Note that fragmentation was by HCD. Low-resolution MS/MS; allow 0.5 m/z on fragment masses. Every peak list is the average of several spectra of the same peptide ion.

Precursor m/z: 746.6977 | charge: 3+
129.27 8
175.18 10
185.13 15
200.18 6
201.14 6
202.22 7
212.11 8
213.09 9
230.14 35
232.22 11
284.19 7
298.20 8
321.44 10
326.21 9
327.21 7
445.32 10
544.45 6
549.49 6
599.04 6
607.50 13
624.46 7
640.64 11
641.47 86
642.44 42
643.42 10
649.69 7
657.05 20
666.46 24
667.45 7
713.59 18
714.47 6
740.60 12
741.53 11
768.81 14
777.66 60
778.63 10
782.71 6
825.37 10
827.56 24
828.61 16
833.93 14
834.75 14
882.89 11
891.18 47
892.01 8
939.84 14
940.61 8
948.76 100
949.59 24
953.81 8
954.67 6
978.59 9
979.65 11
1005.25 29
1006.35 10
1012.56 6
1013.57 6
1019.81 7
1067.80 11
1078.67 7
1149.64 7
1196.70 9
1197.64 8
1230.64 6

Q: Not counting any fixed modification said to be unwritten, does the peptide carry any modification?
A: Nope.

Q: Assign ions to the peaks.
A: 175.18 = y1, 202.22 = a2, 212.11 = b2-H2O, 213.09 = b2-NH3, 230.14 = b2, 232.22 = y2, 326.21 = b3-NH3, 445.32 = y4-NH3, 607.50 = y10++, 657.05 = y11++, 666.46 = y6, 713.59 = y12++, 777.66 = y13++, 833.93 = y14++, 891.18 = y15++, 939.84 = b16++ or y16-H2O++, 948.76 = y16++, 1005.25 = y17++

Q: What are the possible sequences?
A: DNIDNIQIVFREDFGTEGR - 0.99

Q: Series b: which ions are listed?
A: b2.

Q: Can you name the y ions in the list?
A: y1, y2, y6, y10, y11, y12, y13, y14, y15, y16 and y17.

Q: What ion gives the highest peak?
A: m/z 948.76: y16++, the last 16 residues (DNIQIVFREDFGTEGR), charge 2+.